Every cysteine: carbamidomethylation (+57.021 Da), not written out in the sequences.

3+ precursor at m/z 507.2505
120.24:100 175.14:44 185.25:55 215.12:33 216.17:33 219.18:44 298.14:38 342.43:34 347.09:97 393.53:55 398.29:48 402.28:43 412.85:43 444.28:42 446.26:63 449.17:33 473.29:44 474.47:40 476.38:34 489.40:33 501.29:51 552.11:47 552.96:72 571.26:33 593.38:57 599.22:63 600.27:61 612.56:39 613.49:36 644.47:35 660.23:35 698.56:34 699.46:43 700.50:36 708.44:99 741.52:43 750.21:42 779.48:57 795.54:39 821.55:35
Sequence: VGDTPEAAADFVATR
Conf.: 99%
Mods: none
Elemental formula: C65H102N18O24
Calculated mass: 1518.7314 Da
Mass error: -1.2 ppm
Share of listed intensity explained: 33%
Bonds covered: 7 of 14
Measured neutral mass: 1518.730 Da
Stretches of unproven order: V1-E6, A13-T14
Explained peaks: {"120.24": "F immonium", "175.14": "y1", "347.09": "y3", "446.26": "y4", "501.29": "parent-18^3+", "593.38": "y5", "599.22": "b6", "708.44": "y6", "779.48": "y7"}

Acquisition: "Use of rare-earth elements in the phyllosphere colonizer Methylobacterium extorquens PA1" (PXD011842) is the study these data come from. The sample under study is from Methylorubrum extorquens PA1. Sample conditions: strain: PA1; material: bacterial cells. Peptides were produced with trypsin as the protease. Precursors were fragmented using HCD; instrument: Orbitrap Fusion. Fragments were measured at unit resolution, so match them within 0.5 m/z.